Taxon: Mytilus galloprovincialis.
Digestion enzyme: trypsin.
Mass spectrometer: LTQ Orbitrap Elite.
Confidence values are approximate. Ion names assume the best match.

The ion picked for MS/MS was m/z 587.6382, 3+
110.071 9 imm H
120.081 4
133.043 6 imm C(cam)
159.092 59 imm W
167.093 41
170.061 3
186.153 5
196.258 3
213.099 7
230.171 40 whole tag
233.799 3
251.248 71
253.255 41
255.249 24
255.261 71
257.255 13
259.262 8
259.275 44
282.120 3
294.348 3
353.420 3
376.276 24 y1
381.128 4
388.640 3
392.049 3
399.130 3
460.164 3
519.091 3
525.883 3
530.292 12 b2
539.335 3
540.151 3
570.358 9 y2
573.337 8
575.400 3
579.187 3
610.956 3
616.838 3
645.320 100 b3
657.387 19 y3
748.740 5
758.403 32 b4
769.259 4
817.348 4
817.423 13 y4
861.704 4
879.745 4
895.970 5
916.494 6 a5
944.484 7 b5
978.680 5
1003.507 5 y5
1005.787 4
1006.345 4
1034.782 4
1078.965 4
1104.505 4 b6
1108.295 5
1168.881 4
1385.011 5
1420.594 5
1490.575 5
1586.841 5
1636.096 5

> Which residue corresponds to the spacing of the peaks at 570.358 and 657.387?
Measured gap 87.029 versus residue mass 87.032: a match to serine (S).

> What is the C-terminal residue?
Lysine, K.

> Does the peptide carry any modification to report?
Yes, the peptide bears a TMT 6/10/11-plex tag on the N-terminus, carbamidomethylation on C6, carbamidomethylation on H8 and a TMT 6/10/11-plex tag on K9.

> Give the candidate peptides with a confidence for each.
(tmt)-WNDLWC(cam)SH(cam)K(tmt), probability 90%

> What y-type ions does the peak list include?
y1, y2, y3, y4 and y5.

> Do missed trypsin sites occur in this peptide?
Missed sites: 0.